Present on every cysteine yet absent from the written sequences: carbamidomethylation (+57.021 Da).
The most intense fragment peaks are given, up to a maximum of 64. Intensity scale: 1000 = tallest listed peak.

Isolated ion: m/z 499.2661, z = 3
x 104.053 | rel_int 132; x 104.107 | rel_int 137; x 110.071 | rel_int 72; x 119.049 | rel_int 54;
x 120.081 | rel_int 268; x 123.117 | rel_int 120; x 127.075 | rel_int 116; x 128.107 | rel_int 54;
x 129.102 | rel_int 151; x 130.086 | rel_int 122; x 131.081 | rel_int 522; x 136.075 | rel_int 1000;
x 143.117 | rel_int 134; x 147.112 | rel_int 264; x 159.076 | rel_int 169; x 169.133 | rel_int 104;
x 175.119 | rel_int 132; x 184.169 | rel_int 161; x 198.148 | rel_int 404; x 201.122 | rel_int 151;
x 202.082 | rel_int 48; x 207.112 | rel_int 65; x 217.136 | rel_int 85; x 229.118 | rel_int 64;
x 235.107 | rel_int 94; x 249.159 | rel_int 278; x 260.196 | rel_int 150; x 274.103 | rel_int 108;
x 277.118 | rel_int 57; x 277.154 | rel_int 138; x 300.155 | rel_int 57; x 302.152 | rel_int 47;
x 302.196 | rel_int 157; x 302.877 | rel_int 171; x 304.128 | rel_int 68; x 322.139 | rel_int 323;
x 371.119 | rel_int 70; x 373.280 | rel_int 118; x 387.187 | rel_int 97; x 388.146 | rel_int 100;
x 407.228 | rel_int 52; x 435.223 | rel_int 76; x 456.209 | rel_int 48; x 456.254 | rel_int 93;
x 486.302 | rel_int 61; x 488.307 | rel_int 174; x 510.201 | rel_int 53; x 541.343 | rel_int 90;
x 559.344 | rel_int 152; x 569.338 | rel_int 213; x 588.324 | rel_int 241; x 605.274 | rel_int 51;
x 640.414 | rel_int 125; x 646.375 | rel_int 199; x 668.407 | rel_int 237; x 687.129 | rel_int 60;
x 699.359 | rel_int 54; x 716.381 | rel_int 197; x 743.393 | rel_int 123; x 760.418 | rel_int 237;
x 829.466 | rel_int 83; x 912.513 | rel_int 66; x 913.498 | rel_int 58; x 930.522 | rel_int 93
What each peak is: M immonium = 104.053 | y1-H2O = 129.102 | y1-NH3 = 130.086 | a2 = 131.081 | Y immonium = 136.075 | y1 = 147.112 | b2 = 159.076 | int DL-CO = 201.122 | int NS = 202.082 | int AY-CO = 207.112 | int DL = 229.118 | int AY = 235.107 | int YL-CO = 249.159 | y2 = 260.196 | int SAD = 274.103 | int YL = 277.154 | int ADL = 300.155 | int LMG = 302.152 | b3-H2O = 304.128 | b3 = 322.139 | y3 = 373.280 | int SADL = 387.187 | int NSAD = 388.146 | a4 = 407.228 | b4 = 435.223 | y4 = 488.307 | y5 = 559.344 | b6-H2O = 605.274 | y6 = 646.375 | y7-NH3 = 743.393 | y7 = 760.418 | y9-H2O = 912.513 | y9-NH3 = 913.498 | y9 = 930.522
Best candidate: SAYLMGLNSADLLK
Match confidence: very strong
Modifications: none
Mass error: +0.8 ppm
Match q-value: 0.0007

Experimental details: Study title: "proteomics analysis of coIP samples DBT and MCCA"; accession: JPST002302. The sample was taken from Mus musculus. Sample details: treatment: anti-MCCA antibody pull-down. The protease used was trypsin. Instrument: Q Exactive; fragmentation: HCD.